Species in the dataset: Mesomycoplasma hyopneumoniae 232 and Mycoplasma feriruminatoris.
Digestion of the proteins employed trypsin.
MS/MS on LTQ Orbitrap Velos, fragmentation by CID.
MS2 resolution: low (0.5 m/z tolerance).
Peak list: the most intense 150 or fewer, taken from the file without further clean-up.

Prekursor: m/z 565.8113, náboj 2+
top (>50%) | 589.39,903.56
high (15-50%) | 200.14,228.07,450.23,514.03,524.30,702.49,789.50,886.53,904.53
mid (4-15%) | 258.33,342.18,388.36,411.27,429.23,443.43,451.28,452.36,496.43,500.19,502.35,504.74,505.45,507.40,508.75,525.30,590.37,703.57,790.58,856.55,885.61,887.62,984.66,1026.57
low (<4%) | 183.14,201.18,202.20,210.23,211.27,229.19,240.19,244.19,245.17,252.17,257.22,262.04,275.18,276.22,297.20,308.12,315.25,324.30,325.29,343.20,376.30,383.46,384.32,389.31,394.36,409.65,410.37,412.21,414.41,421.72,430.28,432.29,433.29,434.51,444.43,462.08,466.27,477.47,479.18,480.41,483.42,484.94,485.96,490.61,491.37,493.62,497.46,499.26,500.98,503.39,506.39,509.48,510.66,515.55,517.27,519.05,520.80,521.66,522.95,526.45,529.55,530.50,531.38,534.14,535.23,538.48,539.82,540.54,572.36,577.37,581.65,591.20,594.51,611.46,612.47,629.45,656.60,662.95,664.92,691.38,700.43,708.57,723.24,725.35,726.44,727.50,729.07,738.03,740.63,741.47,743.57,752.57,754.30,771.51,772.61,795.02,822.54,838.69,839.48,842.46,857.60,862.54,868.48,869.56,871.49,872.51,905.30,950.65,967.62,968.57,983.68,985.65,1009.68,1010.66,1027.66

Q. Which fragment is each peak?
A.
* 275.18 = y2 +QK
* 388.36 = y3 +I
* 502.35 = y4 +N
* 589.39 = y5 +S
* 702.49 = y6 +I
* 789.50 = y7 +S
* 903.56 = y8 +N
* 508.75 = y9++ +I
* 228.07 = b2 +NI
* 342.18 = b3 +N
* 429.23 = b4 +S
* 629.45 = b6 +IS
* 856.55 = b8 +NI
* 984.66 = b9 +Q
* 885.61 = y8-H2O
* 886.53 = y8-NH3
* 211.27 = b2-NH3
* 411.27 = b4-H2O
* 524.30 = b5-H2O
* 839.48 = b8-NH3
* 967.62 = b9-NH3
* 200.14 = a2
* 389.31 = y3 M+1
* 430.28 = b4 M+1
* 503.39 = y4 M+1
* 590.37 = y5 M+1
* 703.57 = y6 M+1
* 790.58 = y7 M+1
* 857.60 = b8 M+1
* 887.62 = y8-NH3 M+1
* 904.53 = y8 M+1
* 968.57 = b9-NH3 M+1
* 985.65 = b9 M+1

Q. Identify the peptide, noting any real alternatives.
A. NINSISNIQK
Probability: 99%

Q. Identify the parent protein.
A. Aspartyl/glutamyl-tRNA(Asn/Gln) amidotransferase subunit B (gatB, Q602C0, Mesomycoplasma hyopneumoniae), residues 210 to 219.